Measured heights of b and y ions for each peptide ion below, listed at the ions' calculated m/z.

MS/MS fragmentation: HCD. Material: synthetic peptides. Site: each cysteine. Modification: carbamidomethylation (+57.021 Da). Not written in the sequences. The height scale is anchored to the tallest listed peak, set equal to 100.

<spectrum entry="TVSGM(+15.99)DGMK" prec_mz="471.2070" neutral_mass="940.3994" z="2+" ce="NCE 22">
<mass_to_charge>201.123 288.155 335.175 371.149 420.683 607.239 654.259 741.291</mass_to_charge>
<ab>38 5 3 3 7 2 5 100</ab>
<assignment>"b2" "b3" "y3" "y7(2+)" "y8(2+)" "b6" "y6" "y7"</assignment>
</spectrum>

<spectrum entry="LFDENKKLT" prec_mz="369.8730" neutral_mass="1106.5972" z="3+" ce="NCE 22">
<mass_to_charge>120.066 245.173 261.160 302.195 361.245 366.716 376.187 424.230 438.235 489.340 494.777 497.764 505.229 603.382 732.425 847.452 875.462</mass_to_charge>
<ab>5 1 3 5 1 6 1 46 12 1 1 100 1 1 1 1 1</ab>
<assignment>"y1" "y4(2+)" "b2" "y5(2+)" "y3" "y6(2+)" "b3" "y7(2+)" "b7(2+)" "y4" "b8(2+)" "y8(2+)" "b4" "y5" "y6" "y7" "b7"</assignment>
</spectrum>

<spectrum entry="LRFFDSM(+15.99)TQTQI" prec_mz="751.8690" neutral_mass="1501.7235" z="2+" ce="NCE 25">
<mass_to_charge>132.102 260.160 270.192 361.208 417.261 457.215 489.267 507.739 564.329 571.769 622.292 679.356 686.322 737.350 766.388 824.382 913.424 939.409 1014.471 1142.530 1233.546 1243.578 1371.636 1389.647</mass_to_charge>
<ab>5 56 27 59 6 9 8 18 26 36 96 42 49 2 14 3 52 1 37 100 3 58 7 1</ab>
<assignment>"y1" "y2" "b2" "y3" "b3" "b7(2+)" "y4" "b8(2+)" "b4" "b9(2+)" "b10(2+)" "b5" "b11(2+)" "y6" "b6" "y7" "b7" "y8" "b8" "b9" "y10" "b10" "b11" "y11"</assignment>
</spectrum>

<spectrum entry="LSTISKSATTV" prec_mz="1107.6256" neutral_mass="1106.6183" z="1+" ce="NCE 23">
<mass_to_charge>606.346 630.382 693.378 717.414 788.451 889.499 990.547</mass_to_charge>
<ab>17 40 41 35 68 98 100</ab>
<assignment>"y6" "b6" "y7" "b7" "b8" "b9" "b10"</assignment>
</spectrum>

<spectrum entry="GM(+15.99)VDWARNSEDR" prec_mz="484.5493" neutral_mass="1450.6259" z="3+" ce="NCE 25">
<mass_to_charge>175.119 205.064 290.146 304.133 388.686 416.692 419.159 419.188 424.204 517.244 574.758 624.292 697.810</mass_to_charge>
<ab>3 20 3 2 2 1 1 1 6 17 44 100 1</ab>
<assignment>"y1" "b2" "y2" "b3" "y6(2+)" "b7(2+)" "b4" "y3" "y7(2+)" "y8(2+)" "y9(2+)" "y10(2+)" "y11(2+)"</assignment>
</spectrum>

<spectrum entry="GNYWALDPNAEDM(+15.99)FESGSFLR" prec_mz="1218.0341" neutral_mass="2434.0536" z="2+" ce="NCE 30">
<mass_to_charge>172.072 175.119 288.203 335.135 435.271 521.214 522.303 579.325 592.251 666.357 705.336 795.400 808.357 820.362 942.468 1089.503 1204.530 1333.573 1404.610 1615.706</mass_to_charge>
<ab>54 28 13 100 6 38 9 18 74 54 37 19 21 19 19 25 18 6 5 49</ab>
<assignment>"b2" "y1" "y2" "b3" "y3" "b4" "y4" "y5" "b5" "y6" "b6" "y7" "y14(2+)" "b7" "y8" "y9" "y10" "y11" "y12" "y14"</assignment>
</spectrum>

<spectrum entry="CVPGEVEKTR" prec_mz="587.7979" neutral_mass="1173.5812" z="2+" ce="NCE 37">
<mass_to_charge>175.119 260.106 404.262 458.248 533.304 632.373 761.415 818.437 915.489</mass_to_charge>
<ab>20 12 5 52 7 14 5 21 100</ab>
<assignment>"y1" "b2" "y3" "y8(2+)" "y4" "y5" "y6" "y7" "y8"</assignment>
</spectrum>

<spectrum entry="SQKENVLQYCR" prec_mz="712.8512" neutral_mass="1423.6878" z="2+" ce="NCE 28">
<mass_to_charge>175.119 216.098 335.150 344.193 473.235 498.213 587.278 605.306 626.271 669.335 686.347 739.356 799.431 838.424 927.489 952.467 1081.510 1090.553 1209.604</mass_to_charge>
<ab>9 38 14 10 24 26 8 100 33 11 33 67 9 22 8 59 79 2 41</ab>
<assignment>"y1" "b2" "y2" "b3" "b4" "y3" "b5" "y9(2+)" "y4" "y10(2+)" "b6" "y5" "b7" "y6" "b8" "y7" "y8" "b9" "y9"</assignment>
</spectrum>